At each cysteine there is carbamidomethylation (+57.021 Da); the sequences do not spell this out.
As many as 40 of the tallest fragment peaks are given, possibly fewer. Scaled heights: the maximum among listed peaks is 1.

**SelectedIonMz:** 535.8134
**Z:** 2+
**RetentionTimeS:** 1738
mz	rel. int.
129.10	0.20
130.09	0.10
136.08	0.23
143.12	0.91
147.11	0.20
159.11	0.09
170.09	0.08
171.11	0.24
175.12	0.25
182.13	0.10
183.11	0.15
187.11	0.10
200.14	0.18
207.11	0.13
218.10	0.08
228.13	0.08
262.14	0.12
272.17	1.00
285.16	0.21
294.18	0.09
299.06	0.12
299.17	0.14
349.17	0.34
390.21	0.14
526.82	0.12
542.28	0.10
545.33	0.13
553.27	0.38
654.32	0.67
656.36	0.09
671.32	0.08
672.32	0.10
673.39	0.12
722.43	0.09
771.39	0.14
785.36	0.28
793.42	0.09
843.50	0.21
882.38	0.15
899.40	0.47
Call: QVAVQGEVLK [confident]
PTMs: none | Formula: C47H83N13O15 | Mass error: -0.9 ppm | Matched intensity: 18% | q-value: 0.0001 | Neutral mass: 1069.612 Da
Fragment assignments: y1 = 147.11 | y5 = 545.33 | y6 = 673.39 | y8 = 843.50 | b2 = 228.13 | b3 = 299.17 | y1-H2O = 129.10 | y1-NH3 = 130.09 | y6-NH3 = 656.36 | b8-H2O = 793.42 | a2 = 200.14

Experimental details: Taxon: Moorella thermoacetica ATCC 39073. The sample: strain: ATCC 39073. The protease used was trypsin. These are HCD spectra acquired on Orbitrap Fusion Lumos.